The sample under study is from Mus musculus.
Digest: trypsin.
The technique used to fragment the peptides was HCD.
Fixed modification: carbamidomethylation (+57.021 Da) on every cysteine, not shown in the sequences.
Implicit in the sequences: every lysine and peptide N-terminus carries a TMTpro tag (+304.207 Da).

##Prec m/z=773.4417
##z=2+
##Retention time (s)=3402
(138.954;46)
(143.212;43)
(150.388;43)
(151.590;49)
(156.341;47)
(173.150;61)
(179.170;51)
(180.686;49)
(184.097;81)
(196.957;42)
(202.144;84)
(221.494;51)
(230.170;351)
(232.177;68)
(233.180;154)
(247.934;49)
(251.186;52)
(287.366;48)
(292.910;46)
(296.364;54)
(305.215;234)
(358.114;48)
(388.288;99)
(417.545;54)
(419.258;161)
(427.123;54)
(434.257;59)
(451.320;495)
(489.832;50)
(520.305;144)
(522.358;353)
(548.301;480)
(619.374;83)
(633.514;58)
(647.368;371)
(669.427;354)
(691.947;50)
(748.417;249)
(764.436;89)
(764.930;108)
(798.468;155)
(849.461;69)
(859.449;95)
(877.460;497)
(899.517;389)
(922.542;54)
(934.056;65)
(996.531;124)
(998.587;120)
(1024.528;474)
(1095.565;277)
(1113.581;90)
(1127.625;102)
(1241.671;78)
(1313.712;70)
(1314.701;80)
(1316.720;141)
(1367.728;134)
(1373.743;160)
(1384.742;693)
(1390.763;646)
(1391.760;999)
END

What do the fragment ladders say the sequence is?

The neutral mass of the precursor (m/z 773.4417, 2+) is 1544.869 Da.

y series, C-terminal residue first, counted from water plus a proton (19.018):
y1 451.320: +432.302 = K(+304.21)
y2 522.358: +71.038 = A
y3 669.427: +147.069 = F
y4 798.468: +129.041 = E
y5 899.517: +101.049 = T
y6 998.587: +99.070 = V
y7 1127.625: +129.038 = E
Remaining mass between the last y ion and MH+: 418.25 = N with the terminal +304.21

b-ion ladder, read starting at the N-terminus, from a single proton (1.007):
b1 419.258: +418.251 = N with the terminal +304.21
b2 548.301: +129.043 = E
b3 647.368: +99.067 = V
b4 748.417: +101.049 = T
b5 877.460: +129.043 = E
b6 1024.528: +147.068 = F
b7 1095.565: +71.037 = A
From the end of the b ladder to the whole peptide (MH+, less water): 432.30 = K(+304.21)

The matching sequence is NEVTEFAK, which has a calculated mass of 1544.870 Da.

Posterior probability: 99%
Ion assignments:
451.320	y1
522.358	y2
669.427	y3
798.468	y4
899.517	y5
998.587	y6
1127.625	y7
419.258	b1
548.301	b2
647.368	b3
748.417	b4
877.460	b5
1024.528	b6
1095.565	b7
859.449	b5-H2O
520.305	a2
619.374	a3
849.461	a5
996.531	a6
764.436	p-H2O^2+
764.930	p-NH3^2+
305.215	tag ion